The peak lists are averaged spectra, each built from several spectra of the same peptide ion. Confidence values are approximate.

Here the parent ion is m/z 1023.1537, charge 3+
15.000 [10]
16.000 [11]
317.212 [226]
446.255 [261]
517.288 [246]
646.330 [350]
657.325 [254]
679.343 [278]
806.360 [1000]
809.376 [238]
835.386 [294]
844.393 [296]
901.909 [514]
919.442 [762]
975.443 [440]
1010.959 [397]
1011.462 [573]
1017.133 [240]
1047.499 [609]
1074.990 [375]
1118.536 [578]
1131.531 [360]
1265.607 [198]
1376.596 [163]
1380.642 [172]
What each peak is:
- y3, 317.212
- y4, 446.255
- y5, 517.288
- y6, 646.330
- y7, 806.360
- y8, 919.442
- y9, 1047.499
- y10, 1118.536
- y11, 1265.607
- b7, 679.343
- b13^2+, 657.325
- b17^2+, 844.393
- b18^2+, 901.909
- b19^2+, 975.443
- b20^2+, 1010.959
- b21^2+, 1074.990
- b22^2+, 1131.531
- b17-18^2+, 835.386
- precursor-18^3+, 1017.133
- b20^2+ isotope, 1011.462
Putative IDs:
  TGAQAIHPGYGFLSESADFAQLC[Carbamidomethyl]EAEGLK (0.90)
Matched intensity: 93%
Bonds covered: 12 of 28
Order taken from the database: T1-H7, P8-L13, S14-A17, G27-K29

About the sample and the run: The sample analysed here came from Zea mays. Fragmentation = CID.